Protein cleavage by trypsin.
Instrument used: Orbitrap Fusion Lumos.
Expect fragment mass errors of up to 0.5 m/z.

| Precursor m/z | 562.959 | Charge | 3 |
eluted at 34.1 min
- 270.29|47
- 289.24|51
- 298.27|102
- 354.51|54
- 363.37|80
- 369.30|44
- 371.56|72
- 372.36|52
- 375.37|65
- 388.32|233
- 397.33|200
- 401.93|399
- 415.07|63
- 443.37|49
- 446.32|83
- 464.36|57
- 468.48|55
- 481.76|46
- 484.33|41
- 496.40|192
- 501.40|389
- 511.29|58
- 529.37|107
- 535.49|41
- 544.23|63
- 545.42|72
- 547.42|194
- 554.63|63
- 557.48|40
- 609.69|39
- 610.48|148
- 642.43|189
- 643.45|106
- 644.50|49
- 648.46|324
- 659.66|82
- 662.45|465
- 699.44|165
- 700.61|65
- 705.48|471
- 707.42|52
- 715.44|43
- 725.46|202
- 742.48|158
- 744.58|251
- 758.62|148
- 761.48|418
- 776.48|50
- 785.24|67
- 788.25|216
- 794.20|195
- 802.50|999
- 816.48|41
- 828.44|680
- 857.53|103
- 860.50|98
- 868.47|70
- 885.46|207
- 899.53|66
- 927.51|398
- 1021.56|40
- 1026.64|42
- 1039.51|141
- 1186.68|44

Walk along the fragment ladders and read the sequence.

Precursor m/z 562.959 at 3+ works out to 1685.855 Da neutral mass.

The y ladder begins at 19.018 (water plus a proton) and is read from the C-terminus:
y2 289.24: +270.22 = possibly N + R (order not shown)
y3 388.32: +99.08 = V
y4 501.40: +113.08 = L/I
y5 648.46: +147.06 = F
y6 705.48: +57.02 = G
y7 802.50: +97.02 = P
From the last y ion up to MH+: 884.36 = a gap (residues unknown)

In the b series, reading runs from the N-terminus and begins at a proton (1.007):
b(n) 298.27: +297.26 = possibly C(+57.02) + H (order not shown)
b(n) 397.33: +99.06 = V
b(n) 496.40: +99.07 = V
b(n) 610.48: +114.08 = N
b(n) 725.46: +114.98 = D
b(n) 885.46: +160.00 = C(+57.02)
b(n) 1039.51: +154.05 = possibly G + P (order not shown)
b(n) 1186.68: +147.17 = F

Putting the steps together: {297.26}VVNDC(+57.02)PGFLV{270.22}. This is not a full sequence. Read L as L or I.

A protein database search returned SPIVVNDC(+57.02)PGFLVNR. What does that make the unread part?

- SPI: calculated 297.169, observed 297.26
- NR: calculated 270.144, observed 270.22
Its calculated mass is 1685.856 Da, and the precursor gives 1685.855.

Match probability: 99%
Fragment matches: 270.29: a3 | 289.24: y2 | 298.27: b3 | 363.37: b7++ | 369.30: a4 | 388.32: y3 | 397.33: b4 | 401.93: y7++ | 443.37: b8++ | 481.76: y8++ | 484.33: y4-NH3 | 496.40: b5 | 501.40: y4 | 511.29: b10-H2O++ | 610.48: b6 | 648.46: y5 | 705.48: y6 | 707.42: b7-H2O | 725.46: b7 | 802.50: y7 | 868.47: b8-NH3 | 885.46: b8 | 1021.56: b10-H2O | 1039.51: b10 | 1186.68: b11